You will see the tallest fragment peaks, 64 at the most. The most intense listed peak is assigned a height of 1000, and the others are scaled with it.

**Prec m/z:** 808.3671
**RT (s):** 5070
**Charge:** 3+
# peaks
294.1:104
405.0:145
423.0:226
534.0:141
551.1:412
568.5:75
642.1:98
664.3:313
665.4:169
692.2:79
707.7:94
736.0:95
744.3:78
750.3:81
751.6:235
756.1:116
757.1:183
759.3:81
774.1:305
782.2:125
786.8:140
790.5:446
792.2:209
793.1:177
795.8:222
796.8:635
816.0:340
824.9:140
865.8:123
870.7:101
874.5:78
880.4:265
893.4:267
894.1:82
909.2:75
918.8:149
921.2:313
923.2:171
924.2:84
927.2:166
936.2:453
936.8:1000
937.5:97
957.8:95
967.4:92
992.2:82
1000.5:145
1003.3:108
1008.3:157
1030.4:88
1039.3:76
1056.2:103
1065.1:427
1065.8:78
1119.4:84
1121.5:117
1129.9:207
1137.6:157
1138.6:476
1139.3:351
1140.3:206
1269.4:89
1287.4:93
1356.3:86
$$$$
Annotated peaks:
y2 294.1
y3-18 405.0
y3 423.0
y4 551.1
y9^2 568.5
y10^2 642.1
y5 664.3
y5 M+1 665.4
b14-18^2 692.2
y11^2 707.7
y12^2 751.6
b9-18 or b15-18^2 756.1
b9-17 757.1
b9 774.1
y6 792.2
b16^2 816.0
y13^2 824.9
b17-18^2 870.7
y14^2 874.5
y7 893.4
b10 921.2
b18^2 936.8
b19^2 1000.5
y8-18 1003.3
b11 1008.3
b20^2 1065.1
y9-17 1119.4
b21^2 1138.6
b12 1139.3
b12 M+1 1140.3
Candidates, best first: {"AGAEGSSN(+0.98)VFSMFDQTQIQEFK isolated at M+1": "strong"}
Cleavages seen: 13 of 21
Measured neutral mass: 2422.079 Da (M+1 peak)
Stretches of unproven order: A1-N8, D14-Q15

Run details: Proteins were proteolysed with trypsin. Method used for fragmentation: CID. MS2 resolution: low (0.5 m/z tolerance).